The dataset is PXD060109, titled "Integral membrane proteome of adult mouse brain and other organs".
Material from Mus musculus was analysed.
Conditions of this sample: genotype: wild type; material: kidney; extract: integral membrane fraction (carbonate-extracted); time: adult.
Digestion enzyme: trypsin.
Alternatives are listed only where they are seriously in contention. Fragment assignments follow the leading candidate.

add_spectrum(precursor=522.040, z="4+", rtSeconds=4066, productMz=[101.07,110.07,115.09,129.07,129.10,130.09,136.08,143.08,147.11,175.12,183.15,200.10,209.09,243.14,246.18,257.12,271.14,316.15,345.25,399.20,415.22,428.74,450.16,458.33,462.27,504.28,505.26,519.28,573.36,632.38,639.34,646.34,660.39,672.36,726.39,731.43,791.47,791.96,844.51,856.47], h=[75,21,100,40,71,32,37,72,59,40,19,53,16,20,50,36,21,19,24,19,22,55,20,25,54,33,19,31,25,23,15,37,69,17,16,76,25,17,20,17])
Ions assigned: imm(Q) (101.07), a2 (115.09), internal-AG (129.07), y1-18 (129.10), y1-17 (130.09), b2 (143.08), y1 (147.11), b3 (200.10), a4 (243.14), y2 (246.18), internal-GAQ (257.12), b4 (271.14), internal-SDL (316.15), y3 (345.25), b5 (399.20), internal-SDLV (415.22), y4 (458.33), y19^4 (504.28), y5 (573.36), y6 (660.39), y7 (731.43), y8 (844.51)
Peptide call: AAGAQIQGMK[Carbamidomethyl]EVLASDLVVK (50%) or AAGAQIQGMKE[Carbamidomethyl]VLASDLVVK (15%)
Precursor neutral mass: 2084.131 Da